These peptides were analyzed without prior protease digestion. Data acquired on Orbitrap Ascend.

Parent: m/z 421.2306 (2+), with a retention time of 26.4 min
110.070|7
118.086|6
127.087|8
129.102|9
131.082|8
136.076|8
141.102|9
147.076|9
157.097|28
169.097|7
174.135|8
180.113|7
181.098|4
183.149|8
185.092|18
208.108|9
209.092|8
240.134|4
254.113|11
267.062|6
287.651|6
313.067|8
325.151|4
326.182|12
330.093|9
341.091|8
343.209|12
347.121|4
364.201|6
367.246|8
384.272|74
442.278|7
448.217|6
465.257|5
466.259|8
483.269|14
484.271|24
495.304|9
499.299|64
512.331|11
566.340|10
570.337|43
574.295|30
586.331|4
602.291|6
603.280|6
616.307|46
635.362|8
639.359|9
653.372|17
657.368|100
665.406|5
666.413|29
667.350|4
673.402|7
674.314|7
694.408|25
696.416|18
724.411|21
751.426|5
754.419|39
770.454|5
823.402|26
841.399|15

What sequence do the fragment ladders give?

Taking the precursor at m/z 421.2306 with its charge of 2+, we get a neutral mass of 840.447 Da.

y ions read from the C-terminal end; the starting point is water plus a proton (19.018):
y ion 343.209: +324.191 = a gap, not read here
y ion 442.278: +99.069 = V
y ion 499.299: +57.021 = G
y ion 570.337: +71.038 = A
y ion 657.368: +87.031 = S
y ion 754.419: +97.051 = P
Between the last y ion and the whole peptide (MH+): 87.03 = S

The steps fix SPSAGV[gap 324.191], where a mass stands for residues that they leave open.

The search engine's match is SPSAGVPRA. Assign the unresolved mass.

324.191 = PRA (calculated 324.191)
Peptide mass: 840.445 Da (calculated).

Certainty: firm, 99%
Fragment matches: 157.097 (a2); 185.092 (b2); 254.113 (b3-H2O); 325.151 (b4-H2O); 326.182 (y3-NH3); 343.209 (y3); 442.278 (y4); 499.299 (y5); 570.337 (y6); 639.359 (y7-H2O); 657.368 (y7); 754.419 (y8)
Another precursor seems to contribute: APARAVSAV (2+), giving 118.086 (y1); 169.097 (b2); 240.134 (b3); 566.340 (b6); 653.372 (b7); 673.402 (y7); 724.411 (b8); 770.454 (y8)